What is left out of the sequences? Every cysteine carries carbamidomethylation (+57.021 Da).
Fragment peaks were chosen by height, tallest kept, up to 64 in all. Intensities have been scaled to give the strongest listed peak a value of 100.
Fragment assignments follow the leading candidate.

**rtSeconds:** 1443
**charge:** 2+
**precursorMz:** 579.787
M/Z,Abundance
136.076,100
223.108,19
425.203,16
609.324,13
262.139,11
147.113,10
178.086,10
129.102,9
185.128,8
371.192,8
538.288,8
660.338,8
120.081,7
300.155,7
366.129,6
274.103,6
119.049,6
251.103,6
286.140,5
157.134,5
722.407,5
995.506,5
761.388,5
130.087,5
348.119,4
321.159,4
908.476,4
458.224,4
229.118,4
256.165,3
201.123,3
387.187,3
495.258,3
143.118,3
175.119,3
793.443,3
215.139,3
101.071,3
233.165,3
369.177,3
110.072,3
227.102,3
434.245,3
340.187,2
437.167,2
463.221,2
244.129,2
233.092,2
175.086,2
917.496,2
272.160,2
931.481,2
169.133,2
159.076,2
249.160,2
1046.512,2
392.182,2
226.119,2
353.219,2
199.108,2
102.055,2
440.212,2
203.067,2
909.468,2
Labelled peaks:
* 147.113 = y1 +K
* 262.139 = y2 +D
* 425.203 = y3 +Y
* 538.288 = y4 +L
* 609.324 = y5 +A
* 722.407 = y6 +I
* 793.443 = y7 +A
* 908.476 = y8 +D
* 995.506 = y9 +S
* 251.103 = b2 +YS
* 366.129 = b3 +D
* 437.167 = b4 +A
* 129.102 = y1-H2O
* 130.087 = y1-NH3
* 244.129 = y2-H2O
* 233.092 = b2-H2O
* 348.119 = b3-H2O
* 223.108 = a2
* 157.134 = int(AI-CO)
* 185.128 = int(AI)
* 203.067 = int(SD)
* 256.165 = int(AIA)
* 274.103 = int(SDA)
* 300.155 = int(DAI)
* 371.192 = int(DAIA)
* 387.187 = int(SDAI)
* 392.182 = int(LYD)
* 463.221 = int(ALYD)
* 136.076 = imm Y
Sequence: YSDAIALYDK - high, 99%
Molecular formula: C53H79N11O18
Theoretical neutral mass: 1157.5605 Da
Share of listed intensity explained: 71%
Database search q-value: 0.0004
Neutral mass: 1157.559 Da
Order not fixed by the main ion series: none

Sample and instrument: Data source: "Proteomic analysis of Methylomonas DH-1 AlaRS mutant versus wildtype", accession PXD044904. Derived from Methylomonas sp. Recorded for this sample: strain: DH-1; material: cells; medium: nitrate mineral salts medium with 20% methane. Enzyme: trypsin. Instrument = Q Exactive Plus; fragmentation = HCD.